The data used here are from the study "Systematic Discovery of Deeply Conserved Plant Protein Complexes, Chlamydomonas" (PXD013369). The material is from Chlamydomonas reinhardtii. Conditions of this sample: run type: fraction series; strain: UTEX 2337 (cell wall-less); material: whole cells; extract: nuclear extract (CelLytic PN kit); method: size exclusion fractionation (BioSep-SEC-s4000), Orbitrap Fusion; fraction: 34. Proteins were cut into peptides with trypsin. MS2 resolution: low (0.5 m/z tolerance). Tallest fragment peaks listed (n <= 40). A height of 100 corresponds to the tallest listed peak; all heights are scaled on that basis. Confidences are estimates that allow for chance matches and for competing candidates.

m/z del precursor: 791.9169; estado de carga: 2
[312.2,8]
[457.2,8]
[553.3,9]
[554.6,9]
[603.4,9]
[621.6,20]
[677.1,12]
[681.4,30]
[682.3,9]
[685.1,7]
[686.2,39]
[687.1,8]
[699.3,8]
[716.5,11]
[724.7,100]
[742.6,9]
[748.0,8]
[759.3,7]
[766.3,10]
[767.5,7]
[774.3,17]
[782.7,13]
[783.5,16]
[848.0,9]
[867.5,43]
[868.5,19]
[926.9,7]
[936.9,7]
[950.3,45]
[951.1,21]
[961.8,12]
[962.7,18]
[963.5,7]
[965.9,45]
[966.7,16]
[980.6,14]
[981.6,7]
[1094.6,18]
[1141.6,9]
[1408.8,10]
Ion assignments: 312.2 = y2, 553.3 = y4, 603.4 = b5, 621.6 = y10++, 677.1 = y11-H2O++, 681.4 = y5, 682.3 = y5 iso1, 686.2 = y11++, 699.3 = b6-NH3, 716.5 = b6, 742.6 = y12++, 782.7 = precursor-H2O++, 867.5 = y7, 868.5 = y7 iso1, 980.6 = y8, 981.6 = y8 iso1, 1094.6 = y9, 1141.6 = b10-NH3, 1408.8 = b12
Assignment: VIEFNIADQQLHR
Conf.: 99%
Alternatives: -
Chemical formula: C70H111N21O21 | Calculated monoisotopic mass: 1581.8263 Da | Error: -4.5 ppm | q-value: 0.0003 | From protein: Glutamine amidotransferase type-2 domain-containing protein (CHLRE_09g391171v5, A0A2K3DE63) | Organism: Chlamydomonas reinhardtii | Order not fixed by the main ion series: A7-D8, Q10-L11